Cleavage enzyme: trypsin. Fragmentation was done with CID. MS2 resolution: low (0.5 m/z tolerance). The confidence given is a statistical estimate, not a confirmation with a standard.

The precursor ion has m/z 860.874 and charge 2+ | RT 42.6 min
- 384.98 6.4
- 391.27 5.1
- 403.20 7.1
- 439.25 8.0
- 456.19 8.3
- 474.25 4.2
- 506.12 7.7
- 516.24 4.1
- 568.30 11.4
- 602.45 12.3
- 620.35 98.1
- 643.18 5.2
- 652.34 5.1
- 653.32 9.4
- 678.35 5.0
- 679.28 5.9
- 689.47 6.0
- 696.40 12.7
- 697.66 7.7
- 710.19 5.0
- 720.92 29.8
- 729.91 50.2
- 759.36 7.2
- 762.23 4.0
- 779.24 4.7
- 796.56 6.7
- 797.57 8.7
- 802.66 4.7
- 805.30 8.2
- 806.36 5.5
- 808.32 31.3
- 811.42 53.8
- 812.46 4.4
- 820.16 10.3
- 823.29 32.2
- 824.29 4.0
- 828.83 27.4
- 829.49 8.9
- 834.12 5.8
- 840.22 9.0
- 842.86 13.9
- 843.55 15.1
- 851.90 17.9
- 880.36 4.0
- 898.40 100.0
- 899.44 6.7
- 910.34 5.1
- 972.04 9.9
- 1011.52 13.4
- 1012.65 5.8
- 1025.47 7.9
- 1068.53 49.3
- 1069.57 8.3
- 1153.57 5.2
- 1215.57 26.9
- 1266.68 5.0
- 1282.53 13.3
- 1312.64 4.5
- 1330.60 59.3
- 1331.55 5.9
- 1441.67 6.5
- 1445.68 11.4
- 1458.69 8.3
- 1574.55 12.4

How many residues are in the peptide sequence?
14 residues.

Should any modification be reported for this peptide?
Yes, namely oxidation on M5.

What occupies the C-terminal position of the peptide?
The residue is lysine (K).

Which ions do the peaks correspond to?
y3+ +YEK 439.25, y4+ +E 568.30, y5+ +Q 696.40, y6+ +D 811.42, y7+ +S 898.40, y8+ +L 1011.52, y9+ +G 1068.53, y10+ +M(+15.99) 1215.57, y11+ +D 1330.60, y12+ +Q 1458.69, y12++ 729.91, b3+ +VYQ 391.27, b5+ +DM(+15.99) 653.32, b6+ +G 710.19, b7+ +L 823.29, b8+ +S 910.34, b9+ +D 1025.47, b10+ +Q 1153.57, b11+ +E 1282.53, b12+ +Y 1445.68, b13+ +E 1574.55, y5-H2O+ 678.35, y5-NH3+ 679.28, y7-H2O+ 880.36, y11-H2O+ 1312.64, y12-NH3+ 1441.67, y12-H2O++ 720.92, b7-H2O+ 805.30, parent-H2O++ 851.90, y6+ iso1 812.46, b7+ iso1 824.29, y7+ iso1 899.44, y8+ iso1 1012.65, y9+ iso1 1069.57, y11+ iso1 1331.55

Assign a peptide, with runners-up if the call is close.
VYQDM(+15.99)GLSDQEYEK
Confidence in the match: almost certain

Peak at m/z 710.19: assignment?
It is b6+ at m/z 710.19: the first 6 residues (VYQDMG), charge 1+.

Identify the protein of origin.
Phosphoribosylformylglycinamidine synthase subunit PurL (purL, A6QFS7), residues 17 to 30.

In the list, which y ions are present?
y3, y4, y5, y6, y7, y8, y9, y10, y11 and y12.

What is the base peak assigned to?
Assignment for m/z 898.40: y7+, i.e. the last 7 residues (SDQEYEK), charge 1+.